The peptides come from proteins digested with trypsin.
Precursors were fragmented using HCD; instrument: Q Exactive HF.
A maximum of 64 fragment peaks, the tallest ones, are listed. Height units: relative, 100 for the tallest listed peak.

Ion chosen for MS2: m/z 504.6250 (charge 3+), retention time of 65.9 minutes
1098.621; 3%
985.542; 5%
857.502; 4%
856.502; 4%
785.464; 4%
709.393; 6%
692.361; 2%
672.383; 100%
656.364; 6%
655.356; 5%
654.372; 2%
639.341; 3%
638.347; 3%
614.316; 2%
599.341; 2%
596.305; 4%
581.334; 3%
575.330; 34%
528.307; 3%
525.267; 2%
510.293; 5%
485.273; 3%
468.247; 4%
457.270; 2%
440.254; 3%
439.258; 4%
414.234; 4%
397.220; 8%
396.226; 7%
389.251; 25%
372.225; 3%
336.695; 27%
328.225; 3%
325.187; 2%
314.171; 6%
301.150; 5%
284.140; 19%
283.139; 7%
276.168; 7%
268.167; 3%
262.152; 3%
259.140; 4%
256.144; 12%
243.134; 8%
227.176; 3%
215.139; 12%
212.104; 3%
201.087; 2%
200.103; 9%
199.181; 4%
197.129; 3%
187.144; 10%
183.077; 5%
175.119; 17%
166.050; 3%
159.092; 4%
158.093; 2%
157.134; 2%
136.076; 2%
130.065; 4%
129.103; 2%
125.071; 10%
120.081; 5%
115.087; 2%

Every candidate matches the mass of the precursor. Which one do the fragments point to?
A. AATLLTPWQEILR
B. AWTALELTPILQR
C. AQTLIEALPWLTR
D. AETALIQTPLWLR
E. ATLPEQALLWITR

It's C: AQTLIEALPWLTR.

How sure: 99%
Peak labels:
- y1-NH3, 158.093
- Imm-W, 159.092
- y1, 175.119
- b2-NH3, 183.077
- internal-TL-CO, 187.144
- internal-TL-H2O, 197.129
- internal-LI-CO, 199.181
- b2, 200.103
- internal-EA, 201.087
- internal-TL, 215.139
- internal-LI, 227.176
- internal-IE, 243.134
- internal-PW-CO, 256.144
- y2-NH3, 259.140
- y2, 276.168
- b3-H2O, 283.139
- internal-PW, 284.140
- b3, 301.150
- internal-IEA, 314.171
- internal-TLI, 328.225
- y5++, 336.695
- y3-NH3, 372.225
- y3, 389.251
- b4-H2O, 396.226
- internal-LPW, 397.220
- b4, 414.234
- b5-NH3, 510.293
- y4, 575.330
- b6-H2O, 638.347
- b6-NH3, 639.341
- y5-H2O, 654.372
- y5-NH3, 655.356
- b6, 656.364
- y5, 672.383
- b7-H2O, 709.393
- y6, 785.464
- y7, 856.502
- y7 13C, 857.502
- y8, 985.542
- y9, 1098.621